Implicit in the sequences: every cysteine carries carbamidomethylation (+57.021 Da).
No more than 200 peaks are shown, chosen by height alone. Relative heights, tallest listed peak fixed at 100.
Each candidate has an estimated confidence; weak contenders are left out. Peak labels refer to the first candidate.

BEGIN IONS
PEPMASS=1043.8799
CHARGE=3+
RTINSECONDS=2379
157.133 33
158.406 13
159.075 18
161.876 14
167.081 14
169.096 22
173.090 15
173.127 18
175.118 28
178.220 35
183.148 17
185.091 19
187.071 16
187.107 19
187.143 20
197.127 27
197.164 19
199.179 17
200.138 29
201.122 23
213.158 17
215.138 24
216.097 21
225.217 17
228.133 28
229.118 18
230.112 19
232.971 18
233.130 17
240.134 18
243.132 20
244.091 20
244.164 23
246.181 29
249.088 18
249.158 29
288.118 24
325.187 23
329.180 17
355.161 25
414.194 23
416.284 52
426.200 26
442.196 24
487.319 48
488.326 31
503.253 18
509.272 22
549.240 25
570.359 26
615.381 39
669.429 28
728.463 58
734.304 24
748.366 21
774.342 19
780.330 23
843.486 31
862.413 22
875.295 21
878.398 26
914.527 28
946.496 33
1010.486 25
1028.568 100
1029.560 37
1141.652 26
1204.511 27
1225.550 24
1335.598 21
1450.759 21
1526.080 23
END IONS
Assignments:
246.181  y2 +VK
416.284  y4 +GL
487.319  y5 +A
244.164  y5++
615.381  y6 +Q
728.463  y7 +I
843.486  y8 +D
914.527  y9 +A
1028.568  y10 +N
1141.652  y11 +I
570.359  b5
669.429  b6 +V
240.134  b2-NH3
329.180  internal-TNI
414.194  internal-INAD
488.326  y5 M+1
Proposed sequence: KQTLVVATNITM[Oxidation]LNDSENINADIQAGLVK - high, 90%
Mods: oxidation on M12
Molecular formula: C133H229N37O47S
Calculated mass: 3128.6387 Da
Precursor error: -6.7 ppm
Share of listed intensity explained: 32%
Bond coverage: 11 of 28
Order taken from the database: K1-V5, A7-N18, G26-L27, V28-K29

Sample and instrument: Taxonomy: Flavobacterium johnsoniae UW101. The sample: strain: UW101; material: soluble fraction; extract: SDS-PAGE gel bands, trypsin digest. Digestion protease: trypsin. Tandem mass spectra were obtained on Orbitrap Fusion Lumos.